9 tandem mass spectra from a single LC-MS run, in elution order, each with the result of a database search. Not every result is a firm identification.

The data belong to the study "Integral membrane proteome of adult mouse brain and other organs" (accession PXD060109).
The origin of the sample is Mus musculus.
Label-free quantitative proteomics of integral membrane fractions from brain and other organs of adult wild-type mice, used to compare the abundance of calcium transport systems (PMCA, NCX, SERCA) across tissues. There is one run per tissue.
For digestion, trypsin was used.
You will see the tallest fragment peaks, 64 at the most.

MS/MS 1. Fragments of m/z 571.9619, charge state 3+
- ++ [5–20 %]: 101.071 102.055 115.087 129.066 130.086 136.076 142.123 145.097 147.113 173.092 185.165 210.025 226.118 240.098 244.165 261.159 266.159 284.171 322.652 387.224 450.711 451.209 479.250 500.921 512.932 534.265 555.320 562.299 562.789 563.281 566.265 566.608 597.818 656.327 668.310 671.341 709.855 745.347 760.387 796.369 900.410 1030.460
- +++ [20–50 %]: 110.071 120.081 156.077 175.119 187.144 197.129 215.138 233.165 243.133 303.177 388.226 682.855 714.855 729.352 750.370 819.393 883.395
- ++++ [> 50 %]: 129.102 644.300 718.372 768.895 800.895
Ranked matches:
1. ITASM(ox)AH(cam)NREELLR	low
2. ITASM(ox)AHNRE(cam)ELLR	very low
3. ITASM(ox)AHNREE(cam)LLR	very low
The doubt is over which residue is modified.
Observed mass: 1712.864 Da
Interpreted peaks, assuming the first: 102.055 = Imm-E, 110.071 = Imm-H, 175.119 = y1, 187.144 = a2, 197.129 = b2-H2O, 215.138 = b2, 534.265 = y13 3+, 562.299 = y8 2+, 597.818 = y9 2+, 671.341 = y10 2+, 682.855 = y11-CH4SO 2+, 714.855 = y11 2+, 718.372 = y12-CH4SO 2+, 750.370 = y12 2+, 768.895 = y13-CH4SO 2+, 800.895 = y13 2+

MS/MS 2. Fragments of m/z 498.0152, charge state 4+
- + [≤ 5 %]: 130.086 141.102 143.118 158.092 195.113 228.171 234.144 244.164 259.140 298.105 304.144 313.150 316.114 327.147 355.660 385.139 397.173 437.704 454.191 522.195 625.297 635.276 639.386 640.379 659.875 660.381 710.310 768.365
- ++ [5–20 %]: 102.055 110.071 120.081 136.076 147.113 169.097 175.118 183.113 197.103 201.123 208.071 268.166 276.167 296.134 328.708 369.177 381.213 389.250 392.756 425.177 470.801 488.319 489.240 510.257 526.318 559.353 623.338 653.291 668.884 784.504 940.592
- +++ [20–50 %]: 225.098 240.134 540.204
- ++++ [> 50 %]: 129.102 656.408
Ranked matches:
1. SHAEDLGN(-nh3)LEGVKPAVLTR	moderate
Observed mass: 1988.032 Da
Interpreted peaks: 102.055 = Imm-E, 110.071 = Imm-H, 141.102 = int(PA-CO), 158.092 = y1-NH3, 169.097 = int(PA), 175.118 = y1, 197.103 = a2, 225.098 = b2, 228.171 = int(VK), 259.140 = y2-NH3, 268.166 = int(PAV), 276.167 = y2, 296.134 = b3, 298.105 = int(AED-H2O), 316.114 = int(AED), 327.147 = b6 2+, 328.708 = y6 2+, 355.660 = b7 2+, 381.213 = int(LGN(-nh3)L), 389.250 = y3, 392.756 = y7 2+, 397.173 = int(GN(-nh3)LE), 425.177 = b4, 470.801 = y9 2+, 488.319 = y4, 522.195 = b5-H2O, 526.318 = y10-H2O 2+, 540.204 = b5, 559.353 = y5, 625.297 = a6, 635.276 = b6-H2O, 639.386 = y6-NH3, 653.291 = b6, 656.408 = y6, 659.875 = y13-H2O 2+, 660.381 = y13-H2O 2+ isotope, 668.884 = y13 2+, 710.310 = b7, 784.504 = y7, 940.592 = y9

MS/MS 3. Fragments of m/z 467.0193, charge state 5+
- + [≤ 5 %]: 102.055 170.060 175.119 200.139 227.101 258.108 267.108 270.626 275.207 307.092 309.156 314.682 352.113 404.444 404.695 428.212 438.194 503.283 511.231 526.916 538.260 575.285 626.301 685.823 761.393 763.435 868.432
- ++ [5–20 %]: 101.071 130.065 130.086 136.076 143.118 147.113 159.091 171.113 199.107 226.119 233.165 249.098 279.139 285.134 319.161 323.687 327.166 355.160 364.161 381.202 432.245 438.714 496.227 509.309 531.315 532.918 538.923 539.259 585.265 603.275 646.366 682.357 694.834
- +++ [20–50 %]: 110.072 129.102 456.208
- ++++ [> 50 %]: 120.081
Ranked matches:
1. TPQEFNPEHFLDDN(deam)HSFKK	very high
Observed mass: 2330.060 Da
Interpreted peaks: 101.071 = Imm-Q, 102.055 = Imm-E, 110.072 = Imm-H, 120.081 = Imm-F, 129.102 = y1-H2O, 130.086 = y1-NH3, 147.113 = y1, 171.113 = a2, 199.107 = b2, 226.119 = int(PQ), 227.101 = int(PE), 249.098 = int(EH-H2O), 258.108 = int(QE), 267.108 = int(EH), 275.207 = y2, 285.134 = int(HF), 309.156 = b3-H2O, 314.682 = y5-H2O 2+, 323.687 = y5 2+, 327.166 = b3, 355.160 = int(PQE), 364.161 = int(PEH), 381.202 = y6 2+, 428.212 = a4, 438.194 = b4-H2O, 438.714 = y7 2+, 456.208 = b4, 496.227 = y8 2+, 509.309 = y4, 511.231 = int(PEHF), 538.923 = y13 3+, 539.259 = y13 3+ isotope, 575.285 = a5, 585.265 = b5-H2O, 603.275 = b5, 626.301 = y10 2+, 646.366 = y5, 685.823 = y11-H2O 2+, 694.834 = y11 2+, 761.393 = y6

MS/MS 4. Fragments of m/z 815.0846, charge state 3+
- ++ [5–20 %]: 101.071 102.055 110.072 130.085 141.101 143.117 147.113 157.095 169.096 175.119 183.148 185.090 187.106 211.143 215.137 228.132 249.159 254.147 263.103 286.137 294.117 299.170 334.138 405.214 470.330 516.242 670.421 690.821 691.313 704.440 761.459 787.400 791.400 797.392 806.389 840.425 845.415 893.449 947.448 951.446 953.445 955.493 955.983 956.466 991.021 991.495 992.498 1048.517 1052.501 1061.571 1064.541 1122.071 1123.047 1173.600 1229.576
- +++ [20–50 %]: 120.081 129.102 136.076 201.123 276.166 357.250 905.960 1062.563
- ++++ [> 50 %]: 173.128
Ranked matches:
1. TVFDAVMVC(cam)SGHH(cam)IQPHLPLK	very low
2. TVFDAVMVC(cam)SGH(cam)HIQPHLPLK	very low
3. TVFDAVMVC(cam)SGHHIQPH(cam)LPLK	very low
The doubt is over which residue is modified.
Observed mass: 2442.232 Da
Interpreted peaks, assuming the first: 101.071 = Imm-Q, 110.072 = Imm-H, 120.081 = Imm-F, 129.102 = y1-H2O, 130.085 = y1-NH3, 147.113 = y1, 173.128 = a2, 183.148 = int(LP-CO), 201.123 = b2, 211.143 = int(LP), 263.103 = int(FD), 286.137 = int(DAV), 334.138 = int(FDA), 357.250 = y3, 470.330 = y4, 516.242 = b5-H2O, 704.440 = y6, 806.389 = b14 2+, 845.415 = b8-H2O, 905.960 = y15 2+, 955.493 = y16 2+, 991.021 = y17 2+, 1048.517 = y18 2+, 1122.071 = y19 2+

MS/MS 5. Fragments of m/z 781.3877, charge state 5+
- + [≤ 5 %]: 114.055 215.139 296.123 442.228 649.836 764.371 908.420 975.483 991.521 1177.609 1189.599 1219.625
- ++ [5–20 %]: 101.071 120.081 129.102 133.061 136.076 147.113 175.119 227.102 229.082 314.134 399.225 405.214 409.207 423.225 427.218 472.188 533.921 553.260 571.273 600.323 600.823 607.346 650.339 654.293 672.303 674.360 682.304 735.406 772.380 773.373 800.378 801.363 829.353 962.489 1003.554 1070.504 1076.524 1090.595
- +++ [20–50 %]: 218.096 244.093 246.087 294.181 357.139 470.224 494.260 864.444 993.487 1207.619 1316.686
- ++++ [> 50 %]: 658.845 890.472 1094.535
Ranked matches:
1. EGKPVYISLPHFLHASPDVSEPIEGLH(cam)PNEDEHR	very low
2. EGKPVYISLPHFLHASPDVSEPIEGLHPNEDEH(cam)R	very low
The doubt is over which residue is modified.
Observed mass: 3901.902 Da
Interpreted peaks, assuming the first: 120.081 = Imm-F, 136.076 = Imm-Y, 175.119 = y1, 494.260 = b5-NH3, 533.921 = y13 3+, 800.378 = y13 2+, 908.420 = y15 2+

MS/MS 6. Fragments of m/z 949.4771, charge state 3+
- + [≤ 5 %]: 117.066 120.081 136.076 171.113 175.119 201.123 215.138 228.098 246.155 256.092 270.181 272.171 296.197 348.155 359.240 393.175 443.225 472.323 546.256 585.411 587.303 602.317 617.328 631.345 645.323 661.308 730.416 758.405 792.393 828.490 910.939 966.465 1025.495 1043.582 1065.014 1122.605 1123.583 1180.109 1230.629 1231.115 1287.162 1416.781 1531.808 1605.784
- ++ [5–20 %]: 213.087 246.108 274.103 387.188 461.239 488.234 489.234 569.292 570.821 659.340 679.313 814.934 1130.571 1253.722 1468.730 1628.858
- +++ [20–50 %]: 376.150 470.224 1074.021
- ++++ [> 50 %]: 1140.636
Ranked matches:
1. (cam)-SELTVIPTQGGTHPTFSC(cam)SFSLGLPR	very low
2. SE(cam)LTVIPTQGGTHPTFSC(cam)SFSLGLPR	very low
The doubt is over which residue is modified.
Observed mass: 2845.409 Da
Interpreted peaks, assuming the first: 117.066 = a1, 120.081 = Imm-F, 175.119 = y1, 246.108 = a2, 256.092 = b2-H2O, 272.171 = y2, 274.103 = b2, 387.188 = b3, 470.224 = b4-H2O, 488.234 = b4, 569.292 = b5-H2O, 587.303 = b5, 910.939 = y17 2+, 966.465 = y18-NH3 2+, 1025.495 = y19 2+, 1065.014 = y20-H2O 2+, 1074.021 = y20 2+, 1130.571 = y21 2+, 1180.109 = y22 2+, 1230.629 = y23 2+, 1287.162 = y24 2+, 1468.730 = y13, 1605.784 = y14

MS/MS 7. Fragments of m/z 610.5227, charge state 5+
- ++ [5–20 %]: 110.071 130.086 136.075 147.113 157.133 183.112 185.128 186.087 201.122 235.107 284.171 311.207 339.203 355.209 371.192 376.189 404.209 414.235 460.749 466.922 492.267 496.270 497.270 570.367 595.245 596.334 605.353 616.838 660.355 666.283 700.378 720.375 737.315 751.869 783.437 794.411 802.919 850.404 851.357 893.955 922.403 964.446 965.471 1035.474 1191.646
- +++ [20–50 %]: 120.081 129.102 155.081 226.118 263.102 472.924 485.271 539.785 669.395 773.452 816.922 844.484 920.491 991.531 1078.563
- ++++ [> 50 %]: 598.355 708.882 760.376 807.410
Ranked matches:
1. KVADALANAAGH(cam)LDDLPGALSALSDLHAHK	very low
2. KVADALANAAGHLD(cam)DLPGALSALSDLHAHK	very low
3. KVADALANAAGHLDD(cam)LPGALSALSDLHAHK	very low
The doubt is over which residue is modified.
Observed mass: 3047.577 Da
Interpreted peaks, assuming the first: 110.071 = Imm-H, 129.102 = y1-H2O, 130.086 = y1-NH3, 147.113 = y1, 155.081 = int(PG), 157.133 = int(AL-CO), 183.112 = int(LS-H2O), 185.128 = int(AL), 186.087 = int(AN), 201.122 = int(LS), 226.118 = int(PGA), 284.171 = y2, 339.203 = int(LPGA), 355.209 = y3, 371.192 = int(ADAL), 404.209 = y7 2+, 414.235 = b4, 460.749 = y8 2+, 472.924 = y14 3+, 485.271 = b5, 492.267 = y4, 496.270 = y9 2+, 497.270 = int(PGALSA), 539.785 = y10 2+, 598.355 = b6, 605.353 = y5, 660.355 = y13 2+, 669.395 = b7, 708.882 = y14 2+, 720.375 = y6, 751.869 = b15-NH3 2+, 760.376 = b15 2+, 783.437 = b8, 807.410 = y7, 816.922 = b16 2+, 893.955 = b18 2+, 920.491 = y8, 991.531 = y9, 1078.563 = y10, 1191.646 = y11

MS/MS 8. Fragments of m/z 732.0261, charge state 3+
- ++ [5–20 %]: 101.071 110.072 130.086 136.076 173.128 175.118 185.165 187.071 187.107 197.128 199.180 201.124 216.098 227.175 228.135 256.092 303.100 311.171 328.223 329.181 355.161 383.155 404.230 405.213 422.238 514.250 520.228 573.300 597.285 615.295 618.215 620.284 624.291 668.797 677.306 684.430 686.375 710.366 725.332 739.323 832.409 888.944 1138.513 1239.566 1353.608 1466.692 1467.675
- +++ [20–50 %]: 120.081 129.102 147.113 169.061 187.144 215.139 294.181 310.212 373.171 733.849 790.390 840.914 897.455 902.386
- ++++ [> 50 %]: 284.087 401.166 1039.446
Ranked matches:
1. (fo)-GTDVITLLNTVHYDSDQFK	moderate
Observed mass: 2193.056 Da
Interpreted peaks: 101.071 = Imm-Q, 110.072 = Imm-H, 120.081 = Imm-F, 129.102 = y1-H2O, 130.086 = y1-NH3, 136.076 = Imm-Y, 147.113 = y1, 169.061 = b2-H2O, 173.128 = int(TV-CO), 187.071 = b2, 187.144 = int(IT-CO), 197.128 = int(IT-H2O), 199.180 = int(LL-CO), 201.124 = int(TV), 215.139 = int(IT), 216.098 = int(NT), 227.175 = int(LL), 228.135 = int(LN), 284.087 = b3-H2O, 294.181 = y2, 310.212 = int(ITL-H2O), 311.171 = int(LNT-H2O), 328.223 = int(ITL), 329.181 = int(LNT), 373.171 = a4, 383.155 = b4-H2O, 401.166 = b4, 404.230 = y3-H2O, 405.213 = y3-NH3, 422.238 = y3, 514.250 = b5, 520.228 = y8 2+, 597.285 = b6-H2O, 615.295 = b6, 620.284 = y10 2+, 668.797 = y11-NH3 2+, 677.306 = y11 2+, 710.366 = b7-H2O, 725.332 = y12-NH3 2+, 733.849 = y12 2+, 739.323 = y6, 790.390 = y13 2+, 840.914 = y14 2+, 888.944 = y15-NH3 2+, 897.455 = y15 2+, 902.386 = y7, 1039.446 = y8, 1138.513 = y9, 1239.566 = y10, 1353.608 = y11, 1466.692 = y12

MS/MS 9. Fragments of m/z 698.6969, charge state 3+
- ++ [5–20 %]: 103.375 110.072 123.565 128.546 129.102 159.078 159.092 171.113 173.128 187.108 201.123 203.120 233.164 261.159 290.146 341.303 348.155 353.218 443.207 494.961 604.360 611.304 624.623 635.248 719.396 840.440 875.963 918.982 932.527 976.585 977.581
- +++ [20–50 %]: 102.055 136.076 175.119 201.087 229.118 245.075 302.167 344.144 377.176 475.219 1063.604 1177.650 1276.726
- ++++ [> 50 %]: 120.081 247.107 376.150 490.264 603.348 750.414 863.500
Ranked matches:
1. (fo)-FAEVEDVVNSILFLLSDR	high
Observed mass: 2093.069 Da
Interpreted peaks: 102.055 = Imm-E, 120.081 = Imm-F, 173.128 = int(SI-CO), 175.119 = y1, 201.087 = int(AE), 201.123 = int(SI), 229.118 = int(EV), 233.164 = int(LF-CO), 245.075 = int(ED), 247.107 = b2, 261.159 = int(LF), 290.146 = y2, 344.144 = int(VED), 348.155 = a3, 376.150 = b3, 377.176 = y3, 475.219 = b4, 490.264 = y4, 603.348 = y5, 750.414 = y6, 863.500 = y7, 976.585 = y8, 977.581 = y8 isotope, 1063.604 = y9, 1177.650 = y10, 1276.726 = y11